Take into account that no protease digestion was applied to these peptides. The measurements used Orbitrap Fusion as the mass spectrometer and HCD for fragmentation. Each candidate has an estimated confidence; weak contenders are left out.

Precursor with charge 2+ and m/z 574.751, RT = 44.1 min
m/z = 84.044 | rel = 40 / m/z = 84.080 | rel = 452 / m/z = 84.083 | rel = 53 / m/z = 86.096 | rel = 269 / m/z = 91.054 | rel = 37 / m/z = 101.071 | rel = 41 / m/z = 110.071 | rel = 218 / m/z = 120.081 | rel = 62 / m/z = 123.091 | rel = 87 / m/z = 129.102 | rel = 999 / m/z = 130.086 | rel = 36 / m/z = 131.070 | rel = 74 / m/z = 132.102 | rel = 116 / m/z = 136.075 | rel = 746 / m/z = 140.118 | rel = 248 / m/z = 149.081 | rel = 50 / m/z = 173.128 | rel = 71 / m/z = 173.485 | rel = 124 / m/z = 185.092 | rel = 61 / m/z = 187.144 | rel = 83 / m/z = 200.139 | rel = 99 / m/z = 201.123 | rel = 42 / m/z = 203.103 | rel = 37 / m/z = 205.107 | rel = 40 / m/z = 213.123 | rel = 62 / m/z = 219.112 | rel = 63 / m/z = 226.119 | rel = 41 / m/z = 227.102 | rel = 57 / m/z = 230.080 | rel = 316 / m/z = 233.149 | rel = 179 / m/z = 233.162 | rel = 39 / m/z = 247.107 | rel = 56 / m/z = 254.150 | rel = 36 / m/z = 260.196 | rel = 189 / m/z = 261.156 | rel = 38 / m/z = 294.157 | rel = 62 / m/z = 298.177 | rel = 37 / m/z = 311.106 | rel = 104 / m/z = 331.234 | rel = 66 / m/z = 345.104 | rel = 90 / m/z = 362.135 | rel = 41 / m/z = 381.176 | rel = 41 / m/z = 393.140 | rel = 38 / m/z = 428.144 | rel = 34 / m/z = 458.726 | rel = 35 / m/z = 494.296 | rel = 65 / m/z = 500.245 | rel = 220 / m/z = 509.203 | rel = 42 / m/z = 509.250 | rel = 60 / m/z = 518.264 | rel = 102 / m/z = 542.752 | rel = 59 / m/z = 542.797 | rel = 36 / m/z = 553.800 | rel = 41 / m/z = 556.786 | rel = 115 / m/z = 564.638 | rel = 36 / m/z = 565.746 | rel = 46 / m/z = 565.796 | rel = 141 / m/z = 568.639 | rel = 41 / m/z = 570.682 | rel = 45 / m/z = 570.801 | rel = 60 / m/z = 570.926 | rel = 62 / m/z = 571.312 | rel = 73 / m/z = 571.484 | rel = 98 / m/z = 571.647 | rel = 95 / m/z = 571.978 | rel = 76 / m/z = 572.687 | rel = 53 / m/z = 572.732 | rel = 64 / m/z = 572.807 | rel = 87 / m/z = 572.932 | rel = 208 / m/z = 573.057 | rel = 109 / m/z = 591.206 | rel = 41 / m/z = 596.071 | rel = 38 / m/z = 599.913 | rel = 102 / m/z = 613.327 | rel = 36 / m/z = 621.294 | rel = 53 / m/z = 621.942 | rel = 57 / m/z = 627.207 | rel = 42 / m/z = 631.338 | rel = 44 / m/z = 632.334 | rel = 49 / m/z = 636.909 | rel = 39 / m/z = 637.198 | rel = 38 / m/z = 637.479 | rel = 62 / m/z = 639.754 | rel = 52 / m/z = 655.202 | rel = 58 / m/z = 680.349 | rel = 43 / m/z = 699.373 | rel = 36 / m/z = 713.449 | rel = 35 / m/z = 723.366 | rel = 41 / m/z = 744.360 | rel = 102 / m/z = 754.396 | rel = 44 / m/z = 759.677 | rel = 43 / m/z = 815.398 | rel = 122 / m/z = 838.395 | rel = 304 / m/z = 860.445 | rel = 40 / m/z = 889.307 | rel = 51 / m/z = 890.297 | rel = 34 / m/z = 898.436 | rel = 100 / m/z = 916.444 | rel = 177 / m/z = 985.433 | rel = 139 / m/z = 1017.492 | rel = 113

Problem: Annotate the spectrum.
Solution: 84.080 -> immonium K-NH3 | 86.096 -> immonium L/I | 132.102 -> y1 | 136.075 -> immonium Y | 247.107 -> b2-CH4SO | 260.196 -> y2 | 311.106 -> b2 | 331.234 -> y3 | 345.104 -> DND internal | 362.135 -> b3-CH4SO | 393.140 -> NDY internal | 494.296 -> y4 | 509.203 -> b8^2 | 542.752 -> precursor-CH4SO^2 | 565.746 -> precursor-H2O^2 | 591.206 -> b5-CH4SO | 627.207 -> a5 | 637.198 -> b5-H2O | 655.202 -> b5 | 723.366 -> y6 | 838.395 -> y7 | 889.307 -> b7 | 985.433 -> y8

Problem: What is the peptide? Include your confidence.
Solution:
#1 YM(+15.99)DNDYAKL	99%

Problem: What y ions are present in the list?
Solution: y1, y2, y3, y4, y6, y7 and y8.

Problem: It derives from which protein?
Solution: Gamma-soluble NSF attachment protein (NAPG, Q99747), residues 261 to 269.

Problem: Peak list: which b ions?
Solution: b2, b5, b7 and b8.

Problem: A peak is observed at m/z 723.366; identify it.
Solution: The ion observed at m/z 723.366 is y6. It represents the last 6 residues (NDYAKL), charge 1+.